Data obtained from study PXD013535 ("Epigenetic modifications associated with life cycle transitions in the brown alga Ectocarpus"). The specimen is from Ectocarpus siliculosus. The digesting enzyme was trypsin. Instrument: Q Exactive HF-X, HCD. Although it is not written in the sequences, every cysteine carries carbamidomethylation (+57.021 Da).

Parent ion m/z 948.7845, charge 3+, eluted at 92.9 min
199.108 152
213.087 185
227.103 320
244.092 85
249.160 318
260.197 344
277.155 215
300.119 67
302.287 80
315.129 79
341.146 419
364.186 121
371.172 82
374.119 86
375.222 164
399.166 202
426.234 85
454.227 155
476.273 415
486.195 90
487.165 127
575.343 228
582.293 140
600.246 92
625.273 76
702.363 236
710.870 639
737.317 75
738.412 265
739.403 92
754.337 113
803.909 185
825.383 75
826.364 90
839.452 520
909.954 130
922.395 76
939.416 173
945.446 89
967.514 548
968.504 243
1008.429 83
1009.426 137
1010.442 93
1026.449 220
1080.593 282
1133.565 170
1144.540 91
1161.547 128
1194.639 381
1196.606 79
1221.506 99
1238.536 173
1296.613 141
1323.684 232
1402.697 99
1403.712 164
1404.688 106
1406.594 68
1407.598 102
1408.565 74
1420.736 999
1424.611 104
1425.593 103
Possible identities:
1) IYSFNEANSPDWPENLQTYVTDLK - 0.99
Error: +0.9 ppm
Intensity explained: 81%
Bond coverage: 18 of 23
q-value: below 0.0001
Taxon: Ectocarpus siliculosus
Fragment matches: 199.108: int PE-28; 213.087: int PD; 227.103: int PE; 244.092: int NE; 249.160: a2; 260.197: y2; 277.155: b2; 300.119: int SPD; 315.129: int NEA; 341.146: int PEN; 364.186: b3; 375.222: y3; 399.166: int PDW; 454.227: int PENL; 476.273: y4; 486.195: int SPDW; 575.343: y5; 582.293: int PENLQ; 702.363: y12-17^2; 710.870: y12^2; 737.317: b6-17; 738.412: y6; 754.337: b6; 803.909: y13^2; 825.383: b7; 839.452: y7; 909.954: y15^2; 922.395: b8-17; 939.416: b8; 967.514: y8; 1008.429: b9-18; 1009.426: b9-17; 1026.449: b9; 1080.593: y9; 1194.639: y10; 1221.506: b11-17; 1238.536: b11; 1323.684: y11; 1403.712: y12-17; 1406.594: b12-18; 1407.598: b12-17; 1420.736: y12; 1424.611: b12